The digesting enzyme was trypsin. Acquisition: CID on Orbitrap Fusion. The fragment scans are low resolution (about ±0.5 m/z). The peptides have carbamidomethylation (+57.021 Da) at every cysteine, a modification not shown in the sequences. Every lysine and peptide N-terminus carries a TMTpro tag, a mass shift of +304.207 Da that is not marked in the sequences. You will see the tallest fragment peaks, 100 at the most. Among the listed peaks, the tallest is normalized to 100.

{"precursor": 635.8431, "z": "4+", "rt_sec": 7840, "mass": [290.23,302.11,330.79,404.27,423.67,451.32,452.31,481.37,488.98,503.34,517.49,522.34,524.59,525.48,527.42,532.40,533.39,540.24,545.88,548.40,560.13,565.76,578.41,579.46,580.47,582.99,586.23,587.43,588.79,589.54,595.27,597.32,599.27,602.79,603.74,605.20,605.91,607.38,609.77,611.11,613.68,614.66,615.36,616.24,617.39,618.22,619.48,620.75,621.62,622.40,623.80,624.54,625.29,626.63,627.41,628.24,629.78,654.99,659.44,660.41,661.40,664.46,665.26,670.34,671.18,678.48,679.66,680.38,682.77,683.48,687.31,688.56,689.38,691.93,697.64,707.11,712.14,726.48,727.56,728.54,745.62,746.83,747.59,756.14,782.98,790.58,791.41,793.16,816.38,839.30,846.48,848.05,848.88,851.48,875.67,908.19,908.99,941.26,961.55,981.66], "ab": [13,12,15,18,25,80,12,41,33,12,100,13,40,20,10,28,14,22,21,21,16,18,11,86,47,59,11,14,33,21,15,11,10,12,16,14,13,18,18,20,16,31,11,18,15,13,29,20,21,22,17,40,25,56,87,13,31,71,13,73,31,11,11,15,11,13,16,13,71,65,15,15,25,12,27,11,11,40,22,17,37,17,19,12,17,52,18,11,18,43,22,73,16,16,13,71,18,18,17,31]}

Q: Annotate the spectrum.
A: 451.32: y1+; 579.46: y2+; 726.48: y3+; 488.98: y5++; 517.49: y6++; 582.99: y7++; 682.77: y9++; 790.58: y11++; 848.05: y12++; 941.26: y13++; 404.27: b1+; 532.40: b2+; 660.41: b3+; 846.48: b4+; 961.55: b5+; 782.98: b11++; 851.48: b12++; 908.19: b13++; 981.66: b14++; 745.62: b10-H2O++; 452.31: y1+ isotope; 661.40: b3+ isotope; 727.56: y3+ isotope

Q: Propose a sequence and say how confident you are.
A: VQQWDSQVTMGHLFQK
Confidence: 99%
Lower-ranked matches: n/a